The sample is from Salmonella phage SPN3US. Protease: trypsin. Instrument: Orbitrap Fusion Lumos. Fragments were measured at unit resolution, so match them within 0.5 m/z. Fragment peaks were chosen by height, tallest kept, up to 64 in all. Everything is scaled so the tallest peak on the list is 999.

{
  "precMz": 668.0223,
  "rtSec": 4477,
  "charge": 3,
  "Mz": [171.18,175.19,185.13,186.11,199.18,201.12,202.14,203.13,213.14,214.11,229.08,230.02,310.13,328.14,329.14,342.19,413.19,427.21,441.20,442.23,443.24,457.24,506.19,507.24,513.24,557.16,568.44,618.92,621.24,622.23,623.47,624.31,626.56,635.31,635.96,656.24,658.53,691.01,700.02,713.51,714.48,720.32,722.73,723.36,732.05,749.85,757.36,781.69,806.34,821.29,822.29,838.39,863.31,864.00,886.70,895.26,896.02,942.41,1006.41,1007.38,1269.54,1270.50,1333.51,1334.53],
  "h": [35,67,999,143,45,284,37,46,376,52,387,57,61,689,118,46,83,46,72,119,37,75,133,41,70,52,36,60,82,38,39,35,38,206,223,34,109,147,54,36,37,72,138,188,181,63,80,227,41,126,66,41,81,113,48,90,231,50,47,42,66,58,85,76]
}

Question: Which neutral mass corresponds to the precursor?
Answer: M = (m/z − 1.00728) × 3 = 2001.045 Da.

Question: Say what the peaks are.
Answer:
ion	m/z
y1 +R	175.19
y4 +ALM[Oxidation]	506.19
y5 +D	621.24
y6 +V	720.32
y7 +T	821.29
y8 +K[Carbamidomethyl]	1006.41
y9^2 +E	568.44
y10^2 +T	618.92
y11 +P	1333.51
y12^2 +E	732.05
y13^2 +V	781.69
y14^2 +I	838.39
y15^2 +D	895.26
b2 +LV	213.14
b3 +D	328.14
b4 +I	441.20
y12-H2O^2	722.73
b3-H2O	310.13
a2	185.13
a4 or y10^3	413.19
y4+i	507.24
y5+i	622.23
y7+i	822.29
y11+i	1334.53

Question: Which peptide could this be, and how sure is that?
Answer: LVDIVEPTEK[Carbamidomethyl]TVDALM[Oxidation]R
Probability: 0.90
Other candidates: none

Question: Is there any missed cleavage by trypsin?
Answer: There are none.

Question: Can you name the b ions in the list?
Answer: b2, b3 and b4.